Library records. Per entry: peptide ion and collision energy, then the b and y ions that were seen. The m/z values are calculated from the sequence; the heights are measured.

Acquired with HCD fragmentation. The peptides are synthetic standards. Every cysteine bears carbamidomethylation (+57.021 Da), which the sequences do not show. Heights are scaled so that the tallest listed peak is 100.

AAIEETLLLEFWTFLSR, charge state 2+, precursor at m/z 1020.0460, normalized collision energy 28
- 175.119 -> I=15 <y1>
- 256.166 -> I=13 <b3>
- 262.151 -> I=19 <y2>
- 375.235 -> I=16 <y3>
- 385.208 -> I=13 <b4>
- 514.251 -> I=6 <b5>
- 522.303 -> I=21 <y4>
- 615.298 -> I=16 <b6>
- 623.351 -> I=34 <y5>
- 728.383 -> I=39 <b7>
- 809.430 -> I=35 <y6>
- 841.467 -> I=41 <b8>
- 954.551 -> I=12 <b9>
- 956.499 -> I=68 <y7>
- 1083.593 -> I=14 <b10>
- 1085.542 -> I=100 <y8>
- 1198.625 -> I=97 <y9>
- 1311.710 -> I=74 <y10>
- 1424.794 -> I=23 <y11>
- 1525.841 -> I=20 <y12>

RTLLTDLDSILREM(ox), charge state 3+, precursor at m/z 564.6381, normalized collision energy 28
- 166.053 -> I=3 <y1>
- 282.644 -> I=1 <y4^2>
- 295.096 -> I=3 <y2>
- 339.186 -> I=5 <y5^2>
- 350.703 -> I=3 <b6^2>
- 371.240 -> I=6 <b3>
- 382.702 -> I=3 <y6^2>
- 407.245 -> I=5 <b7^2>
- 451.197 -> I=23 <y3>
- 464.759 -> I=4 <b8^2>
- 484.324 -> I=17 <b4>
- 508.275 -> I=6 <b9^2>
- 564.281 -> I=100 <y4>
- 585.372 -> I=10 <b5>
- 677.365 -> I=13 <y5>
- 699.409 -> I=10 <b12^2>
- 700.399 -> I=51 <b6>
- 763.930 -> I=4 <b13^2>
- 764.397 -> I=20 <y6>
- 813.483 -> I=9 <b7>
- 879.424 -> I=16 <y7>
- 928.510 -> I=11 <b8>
- 1015.542 -> I=12 <b9>
- 1128.626 -> I=2 <b10>

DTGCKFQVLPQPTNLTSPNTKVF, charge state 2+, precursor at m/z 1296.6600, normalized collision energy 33
- 217.082 -> I=12 <b2>
- 265.155 -> I=4 <y2>
- 274.103 -> I=3 <b3>
- 393.250 -> I=28 <y3>
- 434.134 -> I=63 <b4>
- 494.297 -> I=15 <y4>
- 562.229 -> I=34 <b5>
- 608.340 -> I=4 <y5>
- 705.393 -> I=90 <y6>
- 709.297 -> I=86 <b6>
- 792.425 -> I=37 <y7>
- 837.356 -> I=65 <b7>
- 850.427 -> I=2 <b15^2>
- 893.473 -> I=23 <y8>
- 936.424 -> I=81 <b8>
- 944.467 -> I=2 <b17^2>
- 1006.557 -> I=12 <y9>
- 1049.508 -> I=100 <b9>
- 1080.097 -> I=2 <y19^2>
- 1120.600 -> I=8 <y10>
- 1146.561 -> I=6 <b10>
- 1164.586 -> I=3 <b21^2>
- 1188.623 -> I=2 <y21^2>
- 1214.120 -> I=8 <b22^2>
- 1221.647 -> I=3 <y11>
- 1239.146 -> I=2 <y22^2>
- 1274.620 -> I=20 <b11>
- 1318.700 -> I=39 <y12>
- 1543.812 -> I=6 <y14>